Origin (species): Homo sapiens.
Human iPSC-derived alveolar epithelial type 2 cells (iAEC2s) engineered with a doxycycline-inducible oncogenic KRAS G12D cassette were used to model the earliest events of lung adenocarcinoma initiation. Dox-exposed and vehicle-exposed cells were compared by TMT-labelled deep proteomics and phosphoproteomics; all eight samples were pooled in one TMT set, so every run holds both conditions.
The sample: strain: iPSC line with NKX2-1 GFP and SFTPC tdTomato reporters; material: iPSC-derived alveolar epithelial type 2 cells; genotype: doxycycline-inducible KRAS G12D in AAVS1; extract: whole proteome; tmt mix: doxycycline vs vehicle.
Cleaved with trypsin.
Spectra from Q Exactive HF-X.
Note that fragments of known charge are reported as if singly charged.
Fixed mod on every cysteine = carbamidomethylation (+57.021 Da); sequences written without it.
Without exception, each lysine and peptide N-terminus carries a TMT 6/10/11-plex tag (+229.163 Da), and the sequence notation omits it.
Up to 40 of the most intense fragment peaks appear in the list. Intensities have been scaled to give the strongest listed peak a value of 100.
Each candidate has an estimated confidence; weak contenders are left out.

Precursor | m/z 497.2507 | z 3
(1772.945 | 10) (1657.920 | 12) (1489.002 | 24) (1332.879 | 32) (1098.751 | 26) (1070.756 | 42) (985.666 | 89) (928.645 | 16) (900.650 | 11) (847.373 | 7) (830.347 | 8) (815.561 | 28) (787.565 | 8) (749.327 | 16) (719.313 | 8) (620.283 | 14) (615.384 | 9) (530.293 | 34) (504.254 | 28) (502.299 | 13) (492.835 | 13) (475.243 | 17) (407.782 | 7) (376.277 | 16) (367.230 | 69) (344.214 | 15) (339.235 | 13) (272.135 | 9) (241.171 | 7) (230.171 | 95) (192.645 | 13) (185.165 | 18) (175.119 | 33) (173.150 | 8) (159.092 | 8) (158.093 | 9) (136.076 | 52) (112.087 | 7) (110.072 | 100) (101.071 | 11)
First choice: HYIQEDNWR
Confidence: 99%
Molecular formula: C64[13C]4H97N18[15N]O19 | Mass error: -0.7 ppm | Cleavages seen: 6 of 8 | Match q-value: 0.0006 | Protein: Ubiquitin carboxyl-terminal hydrolase 28 (USP28, Q96RU2) | Residues: 679-687 | Residues whose order the peaks leave open: E5-D6, N7-W8
Fragment ions:
(1772.945 | 10)[n/a] (1657.920 | 12)[n/a] (1489.002 | 24)[n/a] (1332.879 | 32)[n/a] (1098.751 | 26)[n/a] (1070.756 | 42)[n/a] (985.666 | 89)[n/a] (928.645 | 16)[n/a] (900.650 | 11)[n/a] (847.373 | 7)[y6] (830.347 | 8)[y6-NH3] (815.561 | 28)[n/a] (787.565 | 8)[n/a] (749.327 | 16)[n/a] (719.313 | 8)[y5] (620.283 | 14)[n/a] (615.384 | 9)[a3] (530.293 | 34)[b2] (504.254 | 28)[n/a] (502.299 | 13)[a2] (492.835 | 13)[n/a] (475.243 | 17)[y3] (407.782 | 7)[n/a] (376.277 | 16)[n/a] (367.230 | 69)[b1] (344.214 | 15)[n/a] (339.235 | 13)[a1] (272.135 | 9)[n/a] (241.171 | 7)[n/a] (230.171 | 95)[intact tag] (192.645 | 13)[n/a] (185.165 | 18)[n/a] (175.119 | 33)[y1] (173.150 | 8)[n/a] (159.092 | 8)[imm. W] (158.093 | 9)[y1-NH3] (136.076 | 52)[imm. Y] (112.087 | 7)[imm. R-NH3] (110.072 | 100)[imm. H] (101.071 | 11)[imm. Q]